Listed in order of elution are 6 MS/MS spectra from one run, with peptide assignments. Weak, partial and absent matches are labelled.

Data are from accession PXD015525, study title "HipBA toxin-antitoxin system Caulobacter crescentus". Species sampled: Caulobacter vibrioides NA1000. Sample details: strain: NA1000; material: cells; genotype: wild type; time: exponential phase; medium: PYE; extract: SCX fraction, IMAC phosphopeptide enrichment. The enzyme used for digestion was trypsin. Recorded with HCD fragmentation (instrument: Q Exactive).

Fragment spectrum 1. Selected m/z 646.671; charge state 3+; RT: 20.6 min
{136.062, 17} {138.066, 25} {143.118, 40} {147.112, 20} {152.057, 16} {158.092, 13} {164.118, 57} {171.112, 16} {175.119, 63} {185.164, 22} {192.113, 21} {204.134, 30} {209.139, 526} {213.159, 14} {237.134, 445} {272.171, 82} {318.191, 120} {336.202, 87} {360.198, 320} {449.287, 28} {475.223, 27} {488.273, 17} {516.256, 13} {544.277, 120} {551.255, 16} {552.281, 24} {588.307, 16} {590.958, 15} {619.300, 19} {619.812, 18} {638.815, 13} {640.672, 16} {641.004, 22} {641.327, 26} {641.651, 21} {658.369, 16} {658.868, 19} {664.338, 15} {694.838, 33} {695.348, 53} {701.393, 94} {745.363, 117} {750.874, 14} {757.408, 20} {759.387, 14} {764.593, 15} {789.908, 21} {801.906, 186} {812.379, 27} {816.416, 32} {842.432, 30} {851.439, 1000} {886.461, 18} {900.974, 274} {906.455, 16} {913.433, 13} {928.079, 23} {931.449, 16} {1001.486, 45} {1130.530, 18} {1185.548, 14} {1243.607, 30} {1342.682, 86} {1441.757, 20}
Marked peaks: [(175.119, "y1 +R"), (360.198, "y4 +GGA"), (475.223, "y5 +D"), (588.307, "y6 +L"), (701.393, "y7 +L"), (816.416, "y8 +D"), (931.449, "y9 +D"), (544.277, "y10^2 +R"), (694.838, "y13^2 +SVD"), (745.363, "y14^2 +T"), (801.906, "y15^2 +I"), (851.439, "y16^2 +V"), (900.974, "y17^2 +V"), (237.134, "b2 +HV"), (336.202, "b3 +V"), (449.287, "b4 +I"), (789.908, "b14^2"), (158.092, "y1-NH3"), (913.433, "y9-H2O"), (1185.548, "y11-NH3"), (842.432, "y16-H2O^2"), (318.191, "b3-H2O"), (209.139, "a2"), (640.672, "precursor-H2O^3"), (185.164, "internal VI-CO"), (213.159, "internal VI"), (641.004, "precursor-H2O^3 M+1")]
Match: HVVITSVDRDDLLDGGAR (0.99)
Monoisotopic mass: 1936.9967 Da | Explained intensity: 79%

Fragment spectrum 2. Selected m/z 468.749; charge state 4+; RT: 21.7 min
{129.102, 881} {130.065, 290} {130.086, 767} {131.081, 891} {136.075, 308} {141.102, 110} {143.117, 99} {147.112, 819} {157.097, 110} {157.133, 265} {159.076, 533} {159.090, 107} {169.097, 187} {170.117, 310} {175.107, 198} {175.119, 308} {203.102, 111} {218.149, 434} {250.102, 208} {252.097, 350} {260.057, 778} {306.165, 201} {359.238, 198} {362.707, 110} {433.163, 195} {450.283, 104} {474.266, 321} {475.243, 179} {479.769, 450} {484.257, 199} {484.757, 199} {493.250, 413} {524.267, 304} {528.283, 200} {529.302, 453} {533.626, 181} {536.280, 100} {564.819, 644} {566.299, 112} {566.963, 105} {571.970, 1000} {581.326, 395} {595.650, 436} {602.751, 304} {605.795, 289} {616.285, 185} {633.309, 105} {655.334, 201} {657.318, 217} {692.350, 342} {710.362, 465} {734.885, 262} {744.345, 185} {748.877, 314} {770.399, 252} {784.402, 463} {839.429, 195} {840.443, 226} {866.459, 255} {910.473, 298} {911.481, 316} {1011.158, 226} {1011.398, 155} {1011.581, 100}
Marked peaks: [(147.112, "y1 +K"), (218.149, "y2 +A"), (479.769, "y9^2"), (529.302, "y10^2 +V"), (564.819, "y11^2 +A"), (533.626, "y14^3 +RWQ"), (571.970, "y15^3 +D"), (595.650, "y16^3 +A"), (159.076, "b2 +SA"), (616.285, "b5 +DRW"), (744.345, "b6 +Q"), (493.250, "b9^2 +AVA"), (129.102, "y1-H2O"), (130.086, "y1-NH3"), (131.081, "a2"), (159.090, "imm W")]
Match: SADRWQAVAEREAALAK (0.99)
Monoisotopic mass: 1870.9650 Da | Explained intensity: 42%

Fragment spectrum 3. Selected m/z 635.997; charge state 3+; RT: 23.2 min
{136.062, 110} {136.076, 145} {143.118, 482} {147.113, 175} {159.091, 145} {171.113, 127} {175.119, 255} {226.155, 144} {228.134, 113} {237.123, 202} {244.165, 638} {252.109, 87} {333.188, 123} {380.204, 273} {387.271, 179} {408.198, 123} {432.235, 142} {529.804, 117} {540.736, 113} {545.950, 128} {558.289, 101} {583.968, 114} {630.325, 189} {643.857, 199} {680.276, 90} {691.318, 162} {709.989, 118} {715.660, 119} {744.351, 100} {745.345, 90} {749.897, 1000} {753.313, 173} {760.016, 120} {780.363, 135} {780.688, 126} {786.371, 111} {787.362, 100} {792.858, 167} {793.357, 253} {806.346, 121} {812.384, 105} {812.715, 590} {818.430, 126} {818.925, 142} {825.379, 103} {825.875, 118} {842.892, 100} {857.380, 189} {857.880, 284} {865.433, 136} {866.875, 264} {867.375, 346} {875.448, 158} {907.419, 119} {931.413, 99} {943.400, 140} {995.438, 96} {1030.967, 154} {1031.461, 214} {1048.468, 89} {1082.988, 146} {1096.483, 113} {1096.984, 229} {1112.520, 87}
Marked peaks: [(175.119, "y1 +R"), (387.271, "y3 +VL"), (529.804, "y9^2"), (643.857, "y11^2 +LD"), (749.897, "y13^2 +PD"), (818.430, "y14^2 +H"), (545.950, "y14^3"), (875.448, "y15^2 +N"), (583.968, "y15^3"), (408.198, "b4"), (380.204, "a4"), (630.325, "precursor-NH3^3"), (818.925, "y14^2 M+1")]
Match: GVNHPDLDRDALTDVLR (0.90)
Monoisotopic mass: 1904.9704 Da | Explained intensity: 26%

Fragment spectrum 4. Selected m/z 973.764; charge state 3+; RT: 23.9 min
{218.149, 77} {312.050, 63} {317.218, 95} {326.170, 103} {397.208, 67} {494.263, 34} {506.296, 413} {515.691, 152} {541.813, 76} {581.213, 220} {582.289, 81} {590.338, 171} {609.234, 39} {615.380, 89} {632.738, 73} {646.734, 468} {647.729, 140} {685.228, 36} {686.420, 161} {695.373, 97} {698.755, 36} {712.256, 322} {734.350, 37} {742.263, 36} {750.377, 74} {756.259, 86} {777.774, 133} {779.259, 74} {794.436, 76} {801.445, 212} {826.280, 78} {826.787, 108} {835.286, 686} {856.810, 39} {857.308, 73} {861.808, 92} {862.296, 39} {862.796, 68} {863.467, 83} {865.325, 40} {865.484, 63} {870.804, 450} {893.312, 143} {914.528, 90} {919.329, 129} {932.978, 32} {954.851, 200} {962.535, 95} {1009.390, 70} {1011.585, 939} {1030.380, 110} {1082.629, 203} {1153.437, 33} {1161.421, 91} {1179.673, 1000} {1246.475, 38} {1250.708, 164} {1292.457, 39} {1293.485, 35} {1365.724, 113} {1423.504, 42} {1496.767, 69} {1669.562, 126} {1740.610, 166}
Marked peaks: [(218.149, "y2 +AK"), (317.218, "y3 +V"), (615.380, "y6 +NAI"), (686.420, "y7 +A"), (801.445, "y8 +D"), (914.528, "y9 +L"), (1011.585, "y10 +P"), (506.296, "y10^2"), (1082.629, "y11 +A"), (541.813, "y11^2"), (1179.673, "y12 +P"), (590.338, "y12^2"), (1250.708, "y13 +A"), (1365.724, "y14 +D"), (1496.767, "y15 +M"), (685.228, "b6"), (756.259, "b7 +A"), (893.312, "b8 +H"), (1030.380, "b9 +H"), (515.691, "b9^2"), (1161.421, "b10 +M"), (581.213, "b10^2"), (1292.457, "b11 +M"), (646.734, "b11^2"), (1423.504, "b12 +M"), (712.256, "b12^2"), (777.774, "b13^2 +M"), (1669.562, "b14 +D"), (835.286, "b14^2"), (1740.610, "b15 +A"), (870.804, "b15^2"), (919.329, "b16^2 +P"), (954.851, "b17^2 +A"), (826.280, "b14-H2O^2"), (861.808, "b15-H2O^2"), (865.325, "a8"), (326.170, "internal PLD"), (397.208, "internal APLD"), (494.263, "internal PAPLD"), (582.289, "internal PLDANA"), (826.787, "b14-H2O^2 M+1")]
Match: ADMDDHAHHMMMMDAPAPLDANAIVAK (0.99)
Monoisotopic mass: 2918.2642 Da | Explained intensity: 85%

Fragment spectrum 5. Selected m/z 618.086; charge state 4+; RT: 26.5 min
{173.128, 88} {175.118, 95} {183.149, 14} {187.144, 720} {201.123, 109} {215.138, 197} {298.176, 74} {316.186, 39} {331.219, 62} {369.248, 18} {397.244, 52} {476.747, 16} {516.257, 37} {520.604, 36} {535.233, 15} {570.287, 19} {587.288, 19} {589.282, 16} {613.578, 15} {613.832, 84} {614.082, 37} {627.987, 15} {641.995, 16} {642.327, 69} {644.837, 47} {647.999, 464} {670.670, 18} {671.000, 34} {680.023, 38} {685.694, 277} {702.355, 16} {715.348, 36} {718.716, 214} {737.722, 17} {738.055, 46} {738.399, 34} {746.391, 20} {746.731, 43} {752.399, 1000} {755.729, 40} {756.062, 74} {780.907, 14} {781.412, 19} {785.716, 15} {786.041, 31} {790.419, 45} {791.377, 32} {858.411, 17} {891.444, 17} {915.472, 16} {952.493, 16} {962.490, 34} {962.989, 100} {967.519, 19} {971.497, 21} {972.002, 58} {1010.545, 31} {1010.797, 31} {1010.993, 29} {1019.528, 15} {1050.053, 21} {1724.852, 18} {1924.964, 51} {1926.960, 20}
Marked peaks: [(175.118, "y1 +R"), (331.219, "y2 +R"), (891.444, "y7"), (644.837, "y11^2"), (702.355, "y12^2 +D"), (520.604, "y13^3 +R"), (971.497, "y17^2"), (647.999, "y17^3"), (685.694, "y18^3 +L"), (718.716, "y19^3 +V"), (752.399, "y20^3 +T"), (215.138, "b2 +TL"), (316.186, "b3 +T"), (587.288, "y5-NH3"), (1924.964, "y17-NH3"), (962.490, "y17-H2O^2"), (962.989, "y17-NH3^2"), (1019.528, "y18-NH3^2"), (298.176, "b3-H2O"), (397.244, "b4-H2O"), (187.144, "a2"), (613.578, "precursor-H2O^4"), (613.832, "precursor-NH3^4"), (173.128, "internal TV-CO"), (201.123, "internal TV"), (614.082, "precursor-NH3^4 M+1")]
Match: TLTVLPLGDRDIANVTWASDRR (0.90)
Monoisotopic mass: 2468.3136 Da | Explained intensity: 78%

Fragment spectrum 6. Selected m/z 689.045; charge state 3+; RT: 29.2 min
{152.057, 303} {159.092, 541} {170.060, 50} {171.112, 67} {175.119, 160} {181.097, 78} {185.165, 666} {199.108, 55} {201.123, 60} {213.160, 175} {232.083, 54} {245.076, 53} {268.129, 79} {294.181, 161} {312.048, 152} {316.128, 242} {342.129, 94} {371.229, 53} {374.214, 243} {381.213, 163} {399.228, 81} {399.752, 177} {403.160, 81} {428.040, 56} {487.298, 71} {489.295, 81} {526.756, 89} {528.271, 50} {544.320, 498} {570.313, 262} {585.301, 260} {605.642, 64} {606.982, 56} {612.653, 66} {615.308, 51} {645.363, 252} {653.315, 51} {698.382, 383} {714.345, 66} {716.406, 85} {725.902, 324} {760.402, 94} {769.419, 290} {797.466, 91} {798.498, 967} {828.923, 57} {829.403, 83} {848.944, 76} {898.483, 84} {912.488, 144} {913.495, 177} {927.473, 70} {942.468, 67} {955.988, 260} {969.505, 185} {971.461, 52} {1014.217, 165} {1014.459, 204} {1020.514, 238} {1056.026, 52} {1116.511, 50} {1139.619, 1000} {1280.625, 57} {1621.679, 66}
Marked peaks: [(489.295, "y3 +WRK"), (798.498, "y6 +PLV"), (399.752, "y6^2"), (1139.619, "y9 +PED"), (570.313, "y9^2"), (725.902, "y12^2 +PTL"), (769.419, "y13^2 +S"), (213.160, "b2 +VI"), (615.308, "b5 +WES"), (185.165, "a2"), (171.112, "internal PT-CO"), (181.097, "internal PT-H2O"), (199.108, "internal PT"), (245.076, "internal ED"), (316.128, "internal WE"), (342.129, "internal PED"), (403.160, "internal WES"), (653.315, "internal PTLPED"), (159.092, "imm W")]
Match: VIWESPTLPEDPLVWRK (0.45) / VIWESPTLPEDPIVWRK (0.45)
Likely also present: IRAEDLVDGLSIREEVDEATGIAQR (4+), giving y1 175.119, y3 374.214, y4 487.298, y5 544.320, b5 585.301, y6 645.363, b6 698.382, y7 716.406